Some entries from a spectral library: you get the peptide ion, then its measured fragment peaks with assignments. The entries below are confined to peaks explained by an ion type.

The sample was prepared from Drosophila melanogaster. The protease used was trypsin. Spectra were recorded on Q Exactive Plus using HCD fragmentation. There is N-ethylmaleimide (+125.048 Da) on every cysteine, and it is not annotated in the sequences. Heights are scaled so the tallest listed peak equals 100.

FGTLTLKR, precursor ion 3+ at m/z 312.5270
74.061 1.6% (imm T)
86.097 11.4% (imm L/I)
120.081 100.0% (imm F)
131.082 3.5% (int GT-CO)
159.077 2.8% (int GT)
175.119 6.9% (y1)
177.103 1.2% (a2)
187.144 3.2% (int TL-CO)
215.140 1.3% (int TL)
259.177 2.2% (y4(2+))
303.214 2.1% (y2)
315.719 4.1% (y5(2+))
366.242 2.7% (y6(2+))
385.748 7.5% (y7-H2O(2+))
394.753 15.0% (y7(2+))
416.298 3.5% (y3)
517.346 9.9% (y4)
630.430 4.1% (y5)
Chance of being right: 0.99

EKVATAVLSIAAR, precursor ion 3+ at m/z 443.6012
102.055 4.2% (a1)
158.093 4.2% (y1-NH3)
171.113 3.8% (int VA)
173.129 15.9% (int LS-CO)
175.119 20.0% (y1)
201.123 17.6% (int LS)
229.130 4.1% (y2-NH3)
240.134 8.4% (b2-H2O)
246.156 8.8% (y2)
258.145 5.5% (b2)
272.161 3.9% (int VAT)
300.167 6.1% (y3-NH3)
317.193 40.2% (y3)
339.203 4.2% (b3-H2O)
343.197 7.1% (int VATA)
357.213 4.3% (b3)
410.240 6.8% (b4-H2O)
430.277 28.2% (y4)
511.288 4.8% (b5-H2O)
517.310 100.0% (y5)
582.325 16.0% (b6-H2O)
600.335 19.1% (b6)
612.382 5.7% (y6-H2O)
630.394 43.6% (y6)
681.393 14.2% (b7-H2O)
699.404 18.6% (b7)
Chance of being right: 0.99